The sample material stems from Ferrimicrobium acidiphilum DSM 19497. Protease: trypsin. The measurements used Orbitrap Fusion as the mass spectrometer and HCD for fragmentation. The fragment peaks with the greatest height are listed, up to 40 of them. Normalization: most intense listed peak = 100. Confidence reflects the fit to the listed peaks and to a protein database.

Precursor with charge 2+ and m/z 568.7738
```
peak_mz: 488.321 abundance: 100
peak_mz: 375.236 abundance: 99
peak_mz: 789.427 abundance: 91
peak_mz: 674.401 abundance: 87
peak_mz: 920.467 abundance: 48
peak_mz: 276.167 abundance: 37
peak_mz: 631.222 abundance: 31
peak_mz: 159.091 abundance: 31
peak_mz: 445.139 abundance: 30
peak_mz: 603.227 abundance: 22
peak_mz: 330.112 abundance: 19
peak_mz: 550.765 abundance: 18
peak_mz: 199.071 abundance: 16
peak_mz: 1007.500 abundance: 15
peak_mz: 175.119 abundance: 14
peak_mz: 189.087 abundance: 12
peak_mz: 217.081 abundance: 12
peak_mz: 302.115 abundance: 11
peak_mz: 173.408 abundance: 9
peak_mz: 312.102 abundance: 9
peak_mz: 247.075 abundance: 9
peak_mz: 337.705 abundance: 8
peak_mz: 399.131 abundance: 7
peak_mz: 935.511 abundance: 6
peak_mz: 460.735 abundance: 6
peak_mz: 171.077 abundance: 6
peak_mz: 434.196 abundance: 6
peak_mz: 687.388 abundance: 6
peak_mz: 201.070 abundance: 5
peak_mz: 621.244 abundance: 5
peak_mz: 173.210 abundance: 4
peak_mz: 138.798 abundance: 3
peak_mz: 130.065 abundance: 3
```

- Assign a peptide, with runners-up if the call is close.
  ESMDWIVTR, very strong

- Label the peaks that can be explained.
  [(488.32, "y4"), (375.24, "y3"), (789.43, "y6"), (674.40, "y5"), (920.47, "y7"), (276.17, "y2"), (631.22, "b5-H2O"), (159.09, "imm W"), (445.14, "b4-H2O"), (330.11, "b3-H2O"), (199.07, "b2-H2O"), (1007.50, "y8"), (175.12, "y1"), (189.09, "a2"), (217.08, "b2"), (302.12, "internal DW"), (247.08, "internal MD"), (337.71, "y5(2+)"), (460.74, "y7(2+)")]

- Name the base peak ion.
  m/z 488.321 corresponds to y4, i.e. the last 4 residues (IVTR), charge 1+.

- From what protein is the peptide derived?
  DNA translocase SpoIIIE (spoIIIE, A0A0D8FYH9), residues 180 to 188.

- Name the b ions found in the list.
  b2.

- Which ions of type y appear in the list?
  y1, y2, y3, y4, y5, y6, y7 and y8.